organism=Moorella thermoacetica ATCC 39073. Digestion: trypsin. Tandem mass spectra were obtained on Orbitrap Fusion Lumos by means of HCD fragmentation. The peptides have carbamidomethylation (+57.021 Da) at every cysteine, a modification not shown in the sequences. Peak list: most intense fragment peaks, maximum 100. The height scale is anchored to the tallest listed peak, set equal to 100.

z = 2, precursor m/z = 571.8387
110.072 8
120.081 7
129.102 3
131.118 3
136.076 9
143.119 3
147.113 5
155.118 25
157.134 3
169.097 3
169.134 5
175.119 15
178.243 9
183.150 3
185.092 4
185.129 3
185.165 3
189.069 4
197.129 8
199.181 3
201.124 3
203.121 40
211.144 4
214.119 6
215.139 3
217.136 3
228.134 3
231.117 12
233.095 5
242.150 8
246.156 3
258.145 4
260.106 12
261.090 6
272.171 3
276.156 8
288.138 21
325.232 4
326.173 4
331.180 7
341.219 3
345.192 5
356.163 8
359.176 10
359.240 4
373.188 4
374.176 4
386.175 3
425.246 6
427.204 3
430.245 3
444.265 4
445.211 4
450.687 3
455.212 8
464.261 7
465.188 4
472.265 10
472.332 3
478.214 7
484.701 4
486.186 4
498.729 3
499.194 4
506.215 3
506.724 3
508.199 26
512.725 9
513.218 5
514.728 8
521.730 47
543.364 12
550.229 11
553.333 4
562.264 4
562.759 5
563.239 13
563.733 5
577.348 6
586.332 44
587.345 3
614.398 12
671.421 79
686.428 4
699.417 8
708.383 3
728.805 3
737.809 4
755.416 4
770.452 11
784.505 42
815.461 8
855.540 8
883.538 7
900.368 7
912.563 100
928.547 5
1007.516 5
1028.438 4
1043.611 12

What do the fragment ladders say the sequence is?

Precursor (2+) at m/z 571.8387: neutral mass 1141.663 Da.

In the y series, reading runs from the C-terminus and begins at water plus a proton (19.018):
y1 175.119: +156.101 = R
y2 246.156: +71.037 = A
y3 359.240: +113.084 = L/I
y5 543.364: +184.124 = possibly A + L/I (order not shown)
y6 614.398: +71.034 = A
y7 671.421: +57.023 = G
y8 784.505: +113.084 = L/I
y9 855.540: +71.035 = A
y10 912.563: +57.023 = G
y11 1043.611: +131.048 = M
The gap from the last y ion to the whole peptide (MH+) is 99.06, which corresponds to V

Take a proton (1.007) as the start and read the b series from the N-terminus:
b2 231.117: +230.110 = possibly E + T, or M + V (order not shown)
b3 288.138: +57.021 = G
b4 359.176: +71.038 = A

From these steps alone: VMGALGA[gap 184.124]LAR. L is written for L/I.

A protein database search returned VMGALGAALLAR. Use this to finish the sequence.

- AL: calculated 184.121, observed 184.124
Calculated mass 1141.664 Da; observed 1141.663 Da.

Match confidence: secure, 99%
Identified fragments: 175.12 -> y1; 246.16 -> y2; 359.24 -> y3; 543.36 -> y5; 614.40 -> y6; 671.42 -> y7; 784.51 -> y8; 855.54 -> y9; 912.56 -> y10; 1043.61 -> y11; 231.12 -> b2; 288.14 -> b3; 359.18 -> b4; 203.12 -> a2; 331.18 -> a4; 157.13 -> internal AL-CO; 185.13 -> internal AL; 189.07 -> internal MG; 242.15 -> internal GAL; 260.11 -> internal MGA; 373.19 -> internal MGAL
Another precursor seems to contribute: EMLAIPGLGSR, charge 2, m/z 572.31; its peaks: 261.09 -> b2; 374.18 -> b3; 445.21 -> b4; 586.33 -> y6; 699.42 -> y7; 770.45 -> y8; 883.54 -> y9